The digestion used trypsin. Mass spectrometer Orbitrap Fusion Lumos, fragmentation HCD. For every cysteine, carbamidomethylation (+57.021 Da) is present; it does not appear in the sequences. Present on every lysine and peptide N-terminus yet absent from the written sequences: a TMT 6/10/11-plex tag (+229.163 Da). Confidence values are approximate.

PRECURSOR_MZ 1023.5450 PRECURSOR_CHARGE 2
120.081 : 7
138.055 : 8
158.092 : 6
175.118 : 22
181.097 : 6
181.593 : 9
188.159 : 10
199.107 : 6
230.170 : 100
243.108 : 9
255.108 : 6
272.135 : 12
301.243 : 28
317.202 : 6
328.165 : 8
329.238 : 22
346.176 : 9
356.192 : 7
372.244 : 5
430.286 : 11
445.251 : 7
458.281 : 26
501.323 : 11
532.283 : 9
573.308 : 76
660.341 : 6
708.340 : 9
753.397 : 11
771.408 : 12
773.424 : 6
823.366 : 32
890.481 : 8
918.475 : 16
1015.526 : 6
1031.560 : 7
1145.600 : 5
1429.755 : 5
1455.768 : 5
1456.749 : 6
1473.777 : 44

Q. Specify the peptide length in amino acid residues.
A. 16 residues.

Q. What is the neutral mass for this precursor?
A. 2045.075 Da, from (m/z − 1.00728) × 2.

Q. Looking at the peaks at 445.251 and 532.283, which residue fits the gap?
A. It works out to 87.032, which fits serine (S) (residue mass 87.032).

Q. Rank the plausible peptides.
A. VEDPTFLNQLQSGVNR
Confidence in the match: 99%

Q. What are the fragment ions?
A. 120.081 Imm-F; 158.092 y1-17; 175.118 y1; 181.097 int(PT-18); 199.107 int(PT); 230.170 cleaved tag; 243.108 int(NQ); 272.135 y2-17; 301.243 a1; 328.165 int(PTF-18); 329.238 b1; 346.176 int(PTF); 356.192 int(LNQ); 430.286 a2; 445.251 y4; 458.281 b2; 532.283 y5; 573.308 b3; 660.341 y6; 753.397 b5-18; 771.408 b5; 773.424 y7; 890.481 a6; 918.475 b6; 1015.526 y9; 1031.560 b7; 1145.600 b8; 1455.768 y13-18; 1456.749 y13-17; 1473.777 y13

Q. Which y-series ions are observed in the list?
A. y1, y4, y5, y6, y7, y9 and y13.

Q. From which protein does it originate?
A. Cytoplasmic dynein 1 heavy chain 1 (A0A480ITF4), residues 256 to 271; it is shared, with other genes numbering 13.